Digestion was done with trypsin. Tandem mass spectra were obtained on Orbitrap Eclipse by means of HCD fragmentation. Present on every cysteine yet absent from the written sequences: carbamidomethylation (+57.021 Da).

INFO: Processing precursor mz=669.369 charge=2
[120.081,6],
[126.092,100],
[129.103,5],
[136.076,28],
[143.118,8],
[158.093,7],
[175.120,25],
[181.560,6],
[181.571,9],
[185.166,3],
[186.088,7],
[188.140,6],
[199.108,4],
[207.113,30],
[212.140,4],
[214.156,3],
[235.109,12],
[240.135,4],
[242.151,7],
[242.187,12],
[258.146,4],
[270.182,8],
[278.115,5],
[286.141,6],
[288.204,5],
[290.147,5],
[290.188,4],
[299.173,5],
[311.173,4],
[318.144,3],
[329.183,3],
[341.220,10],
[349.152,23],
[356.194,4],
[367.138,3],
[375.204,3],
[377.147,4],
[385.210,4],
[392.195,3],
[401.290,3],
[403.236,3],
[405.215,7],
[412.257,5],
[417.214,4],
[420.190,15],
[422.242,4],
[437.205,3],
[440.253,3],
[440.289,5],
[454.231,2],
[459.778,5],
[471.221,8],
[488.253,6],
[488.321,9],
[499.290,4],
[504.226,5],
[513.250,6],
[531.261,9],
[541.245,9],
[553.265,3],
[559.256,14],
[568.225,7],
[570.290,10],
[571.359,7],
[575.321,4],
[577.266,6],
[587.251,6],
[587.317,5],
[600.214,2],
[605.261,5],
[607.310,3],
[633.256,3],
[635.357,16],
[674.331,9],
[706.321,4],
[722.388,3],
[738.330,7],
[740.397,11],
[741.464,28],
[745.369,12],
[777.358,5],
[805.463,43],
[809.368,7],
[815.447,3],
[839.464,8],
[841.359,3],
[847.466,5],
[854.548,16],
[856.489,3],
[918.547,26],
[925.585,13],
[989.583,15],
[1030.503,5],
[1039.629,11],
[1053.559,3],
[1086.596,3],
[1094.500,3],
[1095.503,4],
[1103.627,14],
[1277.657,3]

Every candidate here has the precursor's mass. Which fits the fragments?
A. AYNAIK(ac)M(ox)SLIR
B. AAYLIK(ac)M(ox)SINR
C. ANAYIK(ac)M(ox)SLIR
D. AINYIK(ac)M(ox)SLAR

A - AYNAIK(ac)M(ox)SLIR. Per candidate, the matched b and y ions number 14 for A, 1 for B, 11 for C and 3 for D.

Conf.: 99%
Fragment assignments: 175.120 y_1, 288.204 y_2, 401.290 y_3, 488.321 y_4, 635.357 y_5, 805.463 y_6, 403.236 y_6++, 918.547 y_7, 459.778 y_7++, 989.583 y_8, 1103.627 y_9, 235.109 b_2, 349.152 b_3, 420.190 b_4, 158.093 y_1-NH3, 571.359 y_5-CH4SO, 741.464 y_6-CH4SO, 854.548 y_7-CH4SO, 925.585 y_8-CH4SO, 1039.629 y_9-CH4SO, 1086.596 y_9-NH3, 207.113 a_2, 392.195 a_4, 299.173 int NAI, 126.092 K(ac)-NH3 immonium, 136.076 Y immonium, 143.118 K(ac) immonium